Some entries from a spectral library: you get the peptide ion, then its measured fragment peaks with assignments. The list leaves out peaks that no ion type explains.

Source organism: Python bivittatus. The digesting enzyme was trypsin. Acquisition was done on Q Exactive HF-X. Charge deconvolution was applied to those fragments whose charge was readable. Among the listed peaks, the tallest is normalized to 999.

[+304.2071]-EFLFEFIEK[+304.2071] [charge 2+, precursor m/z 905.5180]
BEGIN PEAKS
- 120.081 : 177 [Imm-F]
- 277.119 : 38 [int FE]
- 305.214 : 238 [tag ion]
- 406.261 : 97 [a1]
- 434.257 : 349 [b1]
- 451.320 : 535 [y1]
- 553.330 : 63 [a2]
- 562.353 : 60 [y2-H2O]
- 580.362 : 308 [y2]
- 581.325 : 295 [b2]
- 666.413 : 99 [a3]
- 693.447 : 230 [y3]
- 694.409 : 391 [b3]
- 813.486 : 45 [a4]
- 840.516 : 207 [y4]
- 841.475 : 215 [b4]
- 896.512 : 39 [precursor-H2O++]
- 942.527 : 25 [a5]
- 951.545 : 60 [y5-H2O]
- 969.560 : 112 [y5]
- 970.518 : 393 [b5]
- 1089.592 : 92 [a6]
- 1116.627 : 186 [y6]
- 1117.587 : 348 [b6]
- 1229.709 : 98 [y7]
- 1230.671 : 196 [b7]
- 1359.717 : 181 [b8]
- 1376.775 : 75 [y8]
- 1810.025 : 999 [precursor]
END PEAKS
How sure: 0.99

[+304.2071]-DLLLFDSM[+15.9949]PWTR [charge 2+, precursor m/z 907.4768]
BEGIN PEAKS
- 120.081 : 164 [Imm-F]
- 175.119 : 301 [y1]
- 259.141 : 115 [y2-NH3]
- 305.214 : 182 [tag ion]
- 420.241 : 652 [b1]
- 445.220 : 55 [y3-NH3]
- 505.330 : 66 [a2]
- 533.326 : 321 [b2]
- 542.272 : 193 [y4-NH3]
- 559.299 : 245 [y4]
- 618.415 : 51 [a3]
- 642.336 : 73 [y5-CH4SO]
- 646.409 : 397 [b3]
- 729.368 : 999 [y6-CH4SO]
- 759.493 : 369 [b4]
- 793.365 : 217 [y6]
- 844.396 : 88 [y7-CH4SO]
- 991.461 : 76 [y8-CH4SO]
- 1021.589 : 415 [b6]
- 1104.547 : 258 [y9-CH4SO]
- 1108.623 : 139 [b7]
- 1191.654 : 84 [b8-CH4SO]
END PEAKS
How sure: 0.99

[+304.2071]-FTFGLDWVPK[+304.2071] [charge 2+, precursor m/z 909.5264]
BEGIN PEAKS
- 120.081 : 24 [Imm-F]
- 159.092 : 56 [Imm-W]
- 249.124 : 18 [int TF]
- 305.215 : 89 [tag ion]
- 424.288 : 61 [a1]
- 433.208 : 12 [int FGLD]
- 451.320 : 100 [y1]
- 452.283 : 165 [b1]
- 548.373 : 999 [y2]
- 553.331 : 98 [b2]
- 647.442 : 73 [y3]
- 672.403 : 33 [a3]
- 682.388 : 20 [b3-H2O]
- 700.400 : 73 [b3]
- 757.421 : 97 [b4]
- 833.521 : 60 [y4]
- 842.510 : 36 [a5]
- 870.505 : 83 [b5]
- 900.519 : 16 [precursor-H2O++]
- 948.547 : 25 [y5]
- 985.532 : 453 [b6]
- 1118.656 : 18 [y7]
- 1143.617 : 110 [a7]
- 1153.606 : 18 [b7-H2O]
- 1171.611 : 233 [b7]
- 1242.682 : 43 [a8]
- 1252.668 : 13 [b8-H2O]
- 1270.680 : 229 [b8]
- 1366.777 : 12 [y9]
- 1818.045 : 207 [precursor]
END PEAKS
How sure: 0.99

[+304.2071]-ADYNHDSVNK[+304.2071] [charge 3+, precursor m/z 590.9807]
BEGIN PEAKS
- 110.072 : 999 [Imm-H]
- 136.076 : 98 [Imm-Y]
- 253.093 : 110 [int HD]
- 305.215 : 273 [tag ion]
- 376.251 : 104 [b1]
- 451.320 : 478 [y1]
- 491.279 : 334 [b2]
- 565.364 : 398 [y2]
- 654.341 : 141 [b3]
- 664.432 : 128 [y3]
- 740.390 : 94 [a4]
- 751.464 : 279 [y4]
- 768.385 : 672 [b4]
- 866.492 : 95 [y5]
- 867.494 : 99 [y5 isotope]
- 1003.445 : 162 [b6-NH3]
- 1003.549 : 51 [y6]
- 1020.470 : 412 [b6]
- 1089.488 : 201 [b7-H2O]
- 1107.503 : 140 [b7]
- 1188.559 : 36 [b8-H2O]
END PEAKS
How sure: 0.99

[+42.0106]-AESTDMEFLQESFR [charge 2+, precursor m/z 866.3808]
BEGIN PEAKS
- 114.055 : 431 [b1]
- 120.081 : 220 [Imm-F]
- 158.092 : 87 [y1-NH3]
- 171.076 : 200 [int ST-H2O]
- 175.119 : 418 [y1]
- 189.087 : 77 [int ST]
- 199.071 : 215 [int ES-H2O]
- 217.082 : 89 [int ES]
- 243.097 : 513 [b2]
- 258.108 : 59 [int QE]
- 261.090 : 123 [int ME]
- 286.103 : 151 [int STD-H2O]
- 304.114 : 147 [int STD]
- 305.161 : 58 [y2-NH3]
- 312.119 : 369 [b3-H2O]
- 322.187 : 179 [y2]
- 330.129 : 219 [b3]
- 376.117 : 70 [int DME]
- 392.193 : 60 [y3-NH3]
- 409.219 : 411 [y3]
- 413.167 : 313 [b4-H2O]
- 433.155 : 145 [int ESTD]
- 477.164 : 58 [int TDME]
- 520.253 : 53 [y4-H2O]
- 528.195 : 273 [b5-H2O]
- 538.262 : 350 [y4]
- 546.206 : 235 [b5]
- 648.310 : 67 [y5-H2O]
- 649.293 : 125 [y5-NH3]
- 666.321 : 525 [y5]
- 677.244 : 54 [b6]
- 779.405 : 593 [y6]
- 926.473 : 999 [y7]
- 1037.502 : 130 [y8-H2O]
- 1055.515 : 722 [y8]
- 1186.556 : 574 [y9]
- 1284.560 : 57 [y10-NH3]
- 1301.582 : 565 [y10]
- 1402.630 : 210 [y11]
- 1489.662 : 114 [y12]
END PEAKS
How sure: 0.99

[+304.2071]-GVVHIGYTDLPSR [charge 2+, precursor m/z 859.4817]
BEGIN PEAKS
- 110.072 : 41 [Imm-H]
- 112.087 : 16 [Imm-R-NH3]
- 175.119 : 125 [y1]
- 305.214 : 52 [tag ion]
- 342.177 : 111 [y3-NH3]
- 359.204 : 145 [y3]
- 362.236 : 139 [b1]
- 433.309 : 92 [a2]
- 454.278 : 23 [y4-H2O]
- 455.261 : 32 [y4-NH3]
- 461.304 : 259 [b2]
- 472.288 : 999 [y4]
- 532.378 : 35 [a3]
- 560.373 : 246 [b3]
- 587.315 : 34 [y5]
- 669.437 : 70 [a4]
- 688.359 : 30 [y6]
- 697.432 : 325 [b4]
- 810.515 : 105 [b5]
- 908.447 : 79 [y8]
- 1002.604 : 26 [a7]
- 1021.531 : 137 [y9]
- 1030.600 : 35 [b7]
- 1228.665 : 27 [b9-H2O]
END PEAKS
How sure: 0.99